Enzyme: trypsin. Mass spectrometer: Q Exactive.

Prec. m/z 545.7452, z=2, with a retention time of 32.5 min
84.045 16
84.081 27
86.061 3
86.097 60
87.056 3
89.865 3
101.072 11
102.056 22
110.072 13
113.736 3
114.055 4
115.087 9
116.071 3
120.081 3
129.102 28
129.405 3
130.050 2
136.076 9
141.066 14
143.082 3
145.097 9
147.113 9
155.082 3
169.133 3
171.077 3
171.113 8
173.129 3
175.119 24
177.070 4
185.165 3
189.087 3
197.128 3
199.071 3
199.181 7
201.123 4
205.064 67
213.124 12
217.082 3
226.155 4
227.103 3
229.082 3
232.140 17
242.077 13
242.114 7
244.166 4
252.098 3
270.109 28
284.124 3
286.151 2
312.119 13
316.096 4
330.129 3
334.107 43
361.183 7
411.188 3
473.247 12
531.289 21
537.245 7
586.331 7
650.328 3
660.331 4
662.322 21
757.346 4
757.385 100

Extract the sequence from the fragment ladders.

The neutral mass of the precursor (m/z 545.7452, 2+) is 1089.476 Da.

y series (read from the C-terminus; start 19.018, water plus a proton):
y1 175.119: +156.101 = R
y2 232.140: +57.021 = G
y3 361.183: +129.043 = E
y5 531.289: +170.106 = a gap that may be A + V, or G + L/I (this step gives no order)
y6 660.331: +129.042 = E
y7 757.385: +97.054 = P
Intact peptide (MH+) less the final y ion: 333.10 = a gap that may be M(+15.99) + W (this step gives no order)

b ladder as read from the N-terminus, with a proton (1.007) as the base:
b2 205.064: +204.057 = a gap that may be G + M(+15.99) (this step gives no order)
b3 334.107: +129.043 = E

These steps get as far as [204.057]EPE[170.106]EGR, leaving the gaps open.

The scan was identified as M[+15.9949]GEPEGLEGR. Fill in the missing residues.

204.057 = M[+15.9949]G (calculated 204.057)
170.106 = GL (calculated 170.106)
Calculated mass 1089.476 Da; observed 1089.476 Da.

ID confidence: high, 99%
Assignments:
84.05: imm E-H2O
86.10: imm L/I
102.06: imm E
141.07: b2-CH4SO
171.11: internal GL
175.12: y1
177.07: a2
205.06: b2
227.10: internal EP
232.14: y2
270.11: b3-CH4SO
284.12: internal GEP
316.10: b3-H2O
334.11: b3
361.18: y3
531.29: y5
660.33: y6
757.39: y7